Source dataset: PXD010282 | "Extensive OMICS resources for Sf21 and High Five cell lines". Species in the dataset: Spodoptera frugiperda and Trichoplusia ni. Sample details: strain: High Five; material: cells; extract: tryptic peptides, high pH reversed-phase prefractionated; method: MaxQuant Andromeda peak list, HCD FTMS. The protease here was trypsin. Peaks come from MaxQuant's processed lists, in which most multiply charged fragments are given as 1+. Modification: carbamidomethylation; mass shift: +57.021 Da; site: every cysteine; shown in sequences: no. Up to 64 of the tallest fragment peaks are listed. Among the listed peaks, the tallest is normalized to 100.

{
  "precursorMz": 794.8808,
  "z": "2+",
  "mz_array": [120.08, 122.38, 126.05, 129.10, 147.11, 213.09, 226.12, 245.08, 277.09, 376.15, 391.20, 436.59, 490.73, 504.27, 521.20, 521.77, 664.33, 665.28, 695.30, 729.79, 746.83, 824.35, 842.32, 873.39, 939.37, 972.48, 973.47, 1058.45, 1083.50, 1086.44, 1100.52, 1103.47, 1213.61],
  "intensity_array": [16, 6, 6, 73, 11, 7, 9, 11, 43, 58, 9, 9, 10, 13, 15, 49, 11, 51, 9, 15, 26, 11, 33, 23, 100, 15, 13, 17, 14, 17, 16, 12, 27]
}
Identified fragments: 120.08 = imm. F, 129.10 = y1-H2O, 147.11 = y1, 213.09 = b2-CH4SO, 277.09 = b2, 376.15 = b3, 873.39 = y7, 1083.50 = y9-NH3, 1100.52 = y9, 1213.61 = y10
Best match: M[Oxidation]EVIQVGEYEFTK
Confidence in the match: confident
PTMs: oxidation on M1 | Formula: C71H109N15O24S | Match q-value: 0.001 | Source protein: Serine/threonine-protein kinase unc-51 (LOC113498426, A0A7E5W1N7) | Protein's organism: Trichoplusia ni | Residues whose order the peaks leave open: M1-E2, Q5-V6, G7-T12